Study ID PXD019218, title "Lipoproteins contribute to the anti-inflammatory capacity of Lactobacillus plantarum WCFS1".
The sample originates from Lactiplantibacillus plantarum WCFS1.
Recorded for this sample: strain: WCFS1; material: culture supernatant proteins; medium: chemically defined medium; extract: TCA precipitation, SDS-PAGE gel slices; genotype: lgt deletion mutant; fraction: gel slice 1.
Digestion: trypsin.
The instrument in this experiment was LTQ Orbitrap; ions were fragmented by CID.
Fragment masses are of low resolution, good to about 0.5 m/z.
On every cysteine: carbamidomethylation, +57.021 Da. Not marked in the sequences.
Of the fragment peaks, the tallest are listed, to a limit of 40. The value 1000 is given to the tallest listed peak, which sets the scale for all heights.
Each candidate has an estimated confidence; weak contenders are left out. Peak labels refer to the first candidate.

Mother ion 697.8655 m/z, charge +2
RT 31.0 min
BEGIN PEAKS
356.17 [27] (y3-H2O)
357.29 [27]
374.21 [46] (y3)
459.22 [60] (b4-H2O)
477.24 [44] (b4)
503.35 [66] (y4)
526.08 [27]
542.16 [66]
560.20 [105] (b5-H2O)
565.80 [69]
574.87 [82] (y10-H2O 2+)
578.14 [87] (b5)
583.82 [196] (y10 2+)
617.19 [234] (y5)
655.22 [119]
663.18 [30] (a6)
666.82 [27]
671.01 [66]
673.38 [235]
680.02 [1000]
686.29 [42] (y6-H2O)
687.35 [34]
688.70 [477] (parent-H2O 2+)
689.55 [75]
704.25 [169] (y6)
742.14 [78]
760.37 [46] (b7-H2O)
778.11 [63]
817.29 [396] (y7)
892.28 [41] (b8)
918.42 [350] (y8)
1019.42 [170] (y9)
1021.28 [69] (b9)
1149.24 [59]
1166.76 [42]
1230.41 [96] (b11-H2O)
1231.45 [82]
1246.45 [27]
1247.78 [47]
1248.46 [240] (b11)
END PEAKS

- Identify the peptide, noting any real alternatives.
  LDFTTLSNEQVK
Reliability: secure, 99%